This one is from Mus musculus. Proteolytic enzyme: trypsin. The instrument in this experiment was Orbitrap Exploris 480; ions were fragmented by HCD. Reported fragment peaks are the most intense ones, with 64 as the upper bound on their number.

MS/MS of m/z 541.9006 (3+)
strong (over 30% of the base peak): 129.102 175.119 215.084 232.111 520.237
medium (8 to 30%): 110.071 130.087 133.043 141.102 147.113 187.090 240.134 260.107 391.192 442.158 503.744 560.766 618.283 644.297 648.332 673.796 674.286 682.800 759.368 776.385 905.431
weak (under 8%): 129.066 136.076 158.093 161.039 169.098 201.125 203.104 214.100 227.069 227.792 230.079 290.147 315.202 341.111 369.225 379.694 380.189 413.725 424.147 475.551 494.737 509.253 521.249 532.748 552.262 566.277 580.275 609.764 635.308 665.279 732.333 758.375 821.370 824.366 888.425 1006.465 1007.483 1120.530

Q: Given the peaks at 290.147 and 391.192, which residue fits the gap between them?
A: The step is 101.045; threonine (T) has residue mass 101.048 and matches it.

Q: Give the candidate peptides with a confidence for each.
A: C[Carbamidomethyl]VEDNTEQKETDR [0.99]

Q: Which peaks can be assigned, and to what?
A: {"232.111": "a(2)", "520.237": "y(4)", "175.119": "y(1)", "133.043": "a(1)", "682.800": "y(11)++", "673.796": "y(11)-H2O++", "648.332": "y(5)", "905.431": "y(7)", "776.385": "y(6)", "674.286": "y(11)-NH3++", "391.192": "y(3)", "759.368": "y(6)-NH3", "560.766": "y(9)++", "618.283": "y(10)++", "503.744": "y(8)++", "260.107": "b(2)", "732.333": "y(12)++", "380.189": "y(6)-NH3++", "758.375": "y(6)-H2O", "609.764": "y(10)-NH3++", "379.694": "y(6)-H2O++", "290.147": "y(2)", "1120.530": "y(9)", "158.093": "y(1)-NH3", "230.079": "internal DN", "494.737": "y(8)-H2O++"}

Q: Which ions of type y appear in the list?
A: y1, y2, y3, y4, y5, y6, y7, y8, y9, y10, y11 and y12.

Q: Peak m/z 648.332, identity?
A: The ion y(5) gives the peak at m/z 648.332; it corresponds to the last 5 residues (KETDR), charge 1+.

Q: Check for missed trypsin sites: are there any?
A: After K9; 1 in total.